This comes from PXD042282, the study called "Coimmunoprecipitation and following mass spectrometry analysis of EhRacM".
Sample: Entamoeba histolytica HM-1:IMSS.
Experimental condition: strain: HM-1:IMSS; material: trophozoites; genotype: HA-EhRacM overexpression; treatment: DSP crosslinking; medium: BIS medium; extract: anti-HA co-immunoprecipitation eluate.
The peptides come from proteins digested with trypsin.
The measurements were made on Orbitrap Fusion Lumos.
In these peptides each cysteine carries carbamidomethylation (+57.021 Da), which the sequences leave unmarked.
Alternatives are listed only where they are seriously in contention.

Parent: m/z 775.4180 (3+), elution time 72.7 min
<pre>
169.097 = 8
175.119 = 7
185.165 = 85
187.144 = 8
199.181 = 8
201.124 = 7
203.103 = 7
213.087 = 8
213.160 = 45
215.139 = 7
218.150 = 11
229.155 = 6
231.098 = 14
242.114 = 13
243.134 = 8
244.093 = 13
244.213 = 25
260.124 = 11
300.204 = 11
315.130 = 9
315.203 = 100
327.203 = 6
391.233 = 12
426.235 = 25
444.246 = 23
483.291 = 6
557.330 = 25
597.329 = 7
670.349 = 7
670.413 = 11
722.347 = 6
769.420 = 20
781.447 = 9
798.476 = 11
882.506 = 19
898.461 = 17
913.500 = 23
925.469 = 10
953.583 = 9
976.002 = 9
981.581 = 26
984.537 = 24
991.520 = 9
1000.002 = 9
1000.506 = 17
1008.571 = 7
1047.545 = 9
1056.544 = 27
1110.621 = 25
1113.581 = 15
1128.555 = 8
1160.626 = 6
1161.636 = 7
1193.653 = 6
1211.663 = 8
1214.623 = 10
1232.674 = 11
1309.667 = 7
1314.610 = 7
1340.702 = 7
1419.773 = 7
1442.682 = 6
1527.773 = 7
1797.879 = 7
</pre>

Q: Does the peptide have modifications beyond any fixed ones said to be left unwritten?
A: Nope.

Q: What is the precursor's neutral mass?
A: The calculation (m/z − 1.00728) × 3 returns 2323.232 Da.

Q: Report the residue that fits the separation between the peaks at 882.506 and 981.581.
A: Here the gap is 99.075, a match for valine (V) with its residue mass of 99.068.

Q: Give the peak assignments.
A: 218.150 is y(2) +AK, 315.203 is y(3) +P, 444.246 is y(4) +E, 557.330 is y(5) +L, 670.413 is y(6) +I, 798.476 is y(7) +Q, 913.500 is y(8) +D, 984.537 is y(9) +A, 1113.581 is y(10) +E, 1214.623 is y(11) +T, 1000.002 is y(18)²⁺, 1056.544 is y(19)²⁺ +I, 213.160 is b(2) +VI, 769.420 is b(7), 882.506 is b(8) +L, 981.581 is b(9) +V, 1110.621 is b(10) +E, 1211.663 is b(11) +T, 1340.702 is b(12) +E, 201.124 is y(2)-NH3, 426.235 is y(4)-H2O, 781.447 is y(7)-NH3, 1047.545 is y(19)-H2O²⁺, 1193.653 is b(11)-H2O, 597.329 is b(11)-H2O²⁺, 185.165 is a(2), 953.583 is a(9), 169.097 is PA internal, 203.103 is ET-CO internal, 213.087 is ET-H2O internal, 215.139 is LE-CO internal, 231.098 is ET internal, 243.134 is LE internal, 244.093 is DQ internal, 315.130 is ADQ internal, 1000.506 is y(18)²⁺ isotope

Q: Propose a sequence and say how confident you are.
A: VIIGDRDLVETEADQILEPAK
Probability: 0.99

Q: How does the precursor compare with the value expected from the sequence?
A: Error in ppm: +2.2 (calculated m/z 775.4163).

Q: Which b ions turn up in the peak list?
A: b2, b7, b8, b9, b10, b11 and b12.

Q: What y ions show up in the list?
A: y2, y3, y4, y5, y6, y7, y8, y9, y10, y11, y18 and y19.

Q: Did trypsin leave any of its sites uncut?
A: Missed after R6; count 1.